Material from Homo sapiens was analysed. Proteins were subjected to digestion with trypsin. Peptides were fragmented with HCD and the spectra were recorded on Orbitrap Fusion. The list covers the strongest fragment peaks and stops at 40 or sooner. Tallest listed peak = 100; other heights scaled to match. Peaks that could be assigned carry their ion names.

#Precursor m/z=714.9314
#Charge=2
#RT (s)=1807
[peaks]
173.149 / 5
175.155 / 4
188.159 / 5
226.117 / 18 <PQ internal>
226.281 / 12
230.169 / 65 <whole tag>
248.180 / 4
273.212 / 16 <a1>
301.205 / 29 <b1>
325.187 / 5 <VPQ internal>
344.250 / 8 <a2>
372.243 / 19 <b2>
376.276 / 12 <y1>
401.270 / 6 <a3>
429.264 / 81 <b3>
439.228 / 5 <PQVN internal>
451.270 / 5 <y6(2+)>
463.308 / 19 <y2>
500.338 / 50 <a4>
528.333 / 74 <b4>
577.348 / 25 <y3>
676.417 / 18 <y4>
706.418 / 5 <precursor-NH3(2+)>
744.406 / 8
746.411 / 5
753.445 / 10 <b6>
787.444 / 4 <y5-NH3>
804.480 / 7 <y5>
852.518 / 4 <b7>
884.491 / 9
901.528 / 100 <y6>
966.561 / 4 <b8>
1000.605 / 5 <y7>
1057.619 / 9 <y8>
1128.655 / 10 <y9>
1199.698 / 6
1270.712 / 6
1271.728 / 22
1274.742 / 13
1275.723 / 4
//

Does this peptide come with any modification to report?
Yes; a TMT 6/10/11-plex tag on the N-terminus and a TMT 6/10/11-plex tag on K10.

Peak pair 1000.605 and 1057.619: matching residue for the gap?
The difference is 57.014, which corresponds to glycine (G), residue mass 57.021.

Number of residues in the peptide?
A total of 10 residues.

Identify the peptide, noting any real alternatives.
[TMT6plex]-AAGVPQVNSK[TMT6plex] (99%)

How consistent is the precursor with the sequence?
That is an error of -1.4 ppm, since the calculated m/z is 714.9324.

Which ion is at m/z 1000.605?
The peak at m/z 1000.605 belongs to y7, i.e. the last 7 residues (VPQVNSK), charge 1+.

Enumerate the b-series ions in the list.
b1, b2, b3, b4, b6, b7 and b8.

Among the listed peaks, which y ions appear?
y1, y2, y3, y4, y5, y6, y7, y8 and y9.